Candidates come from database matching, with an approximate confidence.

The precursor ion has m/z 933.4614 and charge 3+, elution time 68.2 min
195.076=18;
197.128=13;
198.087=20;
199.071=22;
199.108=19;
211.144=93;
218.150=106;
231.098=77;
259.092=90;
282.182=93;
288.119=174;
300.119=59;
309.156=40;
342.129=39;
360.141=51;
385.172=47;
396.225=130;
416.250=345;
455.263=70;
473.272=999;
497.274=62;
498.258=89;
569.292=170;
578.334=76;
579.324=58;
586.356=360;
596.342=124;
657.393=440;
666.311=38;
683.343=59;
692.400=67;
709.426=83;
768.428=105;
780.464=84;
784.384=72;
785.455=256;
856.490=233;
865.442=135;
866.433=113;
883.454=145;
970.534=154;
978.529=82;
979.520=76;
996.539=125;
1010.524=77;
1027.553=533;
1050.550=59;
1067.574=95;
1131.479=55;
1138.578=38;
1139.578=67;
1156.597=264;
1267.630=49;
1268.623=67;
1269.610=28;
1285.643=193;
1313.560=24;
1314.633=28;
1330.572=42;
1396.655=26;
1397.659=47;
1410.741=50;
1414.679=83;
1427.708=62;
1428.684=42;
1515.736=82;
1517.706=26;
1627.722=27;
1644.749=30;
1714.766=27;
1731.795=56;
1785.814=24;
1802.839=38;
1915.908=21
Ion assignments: [(218.150, "y2 +AK"), (416.250, "y4 +PT"), (473.272, "y5 +G"), (586.356, "y6 +L"), (657.393, "y7 +A"), (785.455, "y8 +Q"), (856.490, "y9 +A"), (970.534, "y10 +N"), (1027.553, "y11 +G"), (1156.597, "y12 +E"), (1285.643, "y13 +E"), (1414.679, "y14 +E"), (1515.736, "y15 +T"), (1731.795, "y17 +SE"), (1802.839, "y18 +A"), (1915.908, "y19 +L"), (288.119, "b3 +SAE"), (385.172, "b4 +P"), (498.258, "b5 +L"), (569.292, "b6 +A"), (683.343, "b7 +N"), (784.384, "b8 +T"), (883.454, "b9 +V"), (996.539, "b10 +L"), (1067.574, "b11 +A"), (455.263, "y5-H2O"), (768.428, "y8-NH3"), (1010.524, "y11-NH3"), (1138.578, "y12-H2O"), (1139.578, "y12-NH3"), (1267.630, "y13-H2O"), (1268.623, "y13-NH3"), (1396.655, "y14-H2O"), (1397.659, "y14-NH3"), (1714.766, "y17-NH3"), (1785.814, "y18-NH3"), (666.311, "b7-NH3"), (865.442, "b9-H2O"), (866.433, "b9-NH3"), (978.529, "b10-H2O"), (979.520, "b10-NH3"), (1050.550, "b11-NH3"), (199.108, "internal-PT"), (211.144, "internal-PL"), (231.098, "internal-ET"), (259.092, "internal-EE"), (282.182, "internal-PLA"), (342.129, "internal-ETE-H2O"), (360.141, "internal-ETE"), (396.225, "internal-PLAN"), (497.274, "internal-PLANT"), (596.342, "internal-PLANTV")]
Proposed sequence: SAEPLANTVLASETEEEGNAQALGPTAK
Probability correct: 99%
Modifications: none
Molecular formula: C117H192N32O47
Calculated monoisotopic mass: 2797.3618 Da
Explained intensity: 88%
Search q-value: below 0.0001
Order not shown by the fragments: S1-E3, S12-E13, P25-T26, A27-K28

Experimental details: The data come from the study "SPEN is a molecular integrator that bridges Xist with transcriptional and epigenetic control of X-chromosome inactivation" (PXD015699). Species sampled: Mus musculus. Sample details: material: nuclear extract; extract: GFP-trap immunoprecipitate. Proteolytic enzyme: trypsin. Fragmentation was carried out by HCD, with Q Exactive HF-X as the instrument.